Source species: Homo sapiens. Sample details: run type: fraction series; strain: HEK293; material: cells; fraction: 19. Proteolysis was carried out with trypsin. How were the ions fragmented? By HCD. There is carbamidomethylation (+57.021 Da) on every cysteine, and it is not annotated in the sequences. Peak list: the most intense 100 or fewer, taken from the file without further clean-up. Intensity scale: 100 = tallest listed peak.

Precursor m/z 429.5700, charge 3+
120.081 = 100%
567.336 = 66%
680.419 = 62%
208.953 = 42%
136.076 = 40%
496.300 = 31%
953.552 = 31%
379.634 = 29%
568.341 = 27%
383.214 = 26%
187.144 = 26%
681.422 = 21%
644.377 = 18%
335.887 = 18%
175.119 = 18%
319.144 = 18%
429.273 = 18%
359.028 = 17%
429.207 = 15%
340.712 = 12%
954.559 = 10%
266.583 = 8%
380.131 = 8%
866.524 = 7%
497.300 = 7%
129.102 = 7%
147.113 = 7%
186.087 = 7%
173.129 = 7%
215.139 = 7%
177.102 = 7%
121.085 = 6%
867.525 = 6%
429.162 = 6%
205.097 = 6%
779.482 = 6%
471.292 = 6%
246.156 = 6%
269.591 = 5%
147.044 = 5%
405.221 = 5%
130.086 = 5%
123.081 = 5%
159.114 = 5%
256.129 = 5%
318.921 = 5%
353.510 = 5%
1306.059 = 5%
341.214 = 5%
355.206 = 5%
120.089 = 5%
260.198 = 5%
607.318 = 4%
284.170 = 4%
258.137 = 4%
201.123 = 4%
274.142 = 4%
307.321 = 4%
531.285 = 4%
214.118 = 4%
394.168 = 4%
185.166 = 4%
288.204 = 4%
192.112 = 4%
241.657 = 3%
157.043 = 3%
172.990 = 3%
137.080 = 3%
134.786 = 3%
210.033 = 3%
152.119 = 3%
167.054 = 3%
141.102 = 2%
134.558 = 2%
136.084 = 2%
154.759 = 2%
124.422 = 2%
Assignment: FGQSSVLAIHAR via the M+1 peak [85%]; FGQ[+0.9840]SSVLAIHAR [5%]
Molecular formula: C57H92N18O16
Monoisotopic mass: 1284.6939 Da
Explained intensity: 53%
Bond coverage: 10 of 11
Organism: Homo sapiens
Peak identities (best match):
120.081 → immonium F
121.085 → immonium F 13C
175.119 → y1
177.102 → a2
186.087 → internal GQ
192.112 → y3(2+)
205.097 → b2
246.156 → y2
256.129 → internal SSV-H2O
274.142 → internal SSV
284.170 → y5(2+)
340.712 → y6(2+)
341.214 → y6(2+) 13C
383.214 → y3
496.300 → y4
497.300 → y4 13C
567.336 → y5
568.341 → y5 13C
680.419 → y6
681.422 → y6 13C
779.482 → y7
866.524 → y8
867.525 → y8 13C
953.552 → y9
954.559 → y9 13C